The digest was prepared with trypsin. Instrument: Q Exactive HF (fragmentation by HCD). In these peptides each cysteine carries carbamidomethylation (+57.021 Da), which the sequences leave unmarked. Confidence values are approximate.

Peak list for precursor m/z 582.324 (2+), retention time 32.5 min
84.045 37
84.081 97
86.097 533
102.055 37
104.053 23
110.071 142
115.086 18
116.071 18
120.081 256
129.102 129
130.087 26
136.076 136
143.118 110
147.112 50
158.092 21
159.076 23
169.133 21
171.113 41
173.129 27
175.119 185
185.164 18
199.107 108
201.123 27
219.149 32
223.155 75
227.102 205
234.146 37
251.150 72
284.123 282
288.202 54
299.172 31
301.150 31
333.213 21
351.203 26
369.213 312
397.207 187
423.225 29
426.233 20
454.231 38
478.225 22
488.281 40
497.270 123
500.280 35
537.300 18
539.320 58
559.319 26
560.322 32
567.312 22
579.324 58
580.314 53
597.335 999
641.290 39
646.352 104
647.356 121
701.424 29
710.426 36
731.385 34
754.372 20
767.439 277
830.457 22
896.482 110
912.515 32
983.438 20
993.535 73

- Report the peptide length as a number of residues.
  11 residues in total.

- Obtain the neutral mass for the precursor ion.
  1162.633 Da = 2 × (m/z − 1.00728).

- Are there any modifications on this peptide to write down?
  The answer is no.

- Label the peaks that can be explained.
  175.119 = y1, 500.280 = y4, 597.335 = y5, 299.172 = y5++, 767.439 = y7, 896.482 = y8, 993.535 = y9, 497.270 = y9++, 171.113 = b2, 397.207 = b4, 454.231 = b5, 567.312 = b6, 158.092 = y1-NH3, 579.324 = y5-H2O, 580.314 = y5-NH3, 646.352 = b7-H2O, 143.118 = a2, 369.213 = a4, 426.233 = a5, 539.320 = a6, 199.107 = int PE-CO, 227.102 = int PE, 284.123 = int PEG, 423.225 = int PPLD, 84.045 = E-H2O immonium, 86.097 = L/I immonium, 102.055 = E immonium

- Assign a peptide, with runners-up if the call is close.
  GLPEGIPPLDR
Estimated confidence: almost certain
Competing matches: none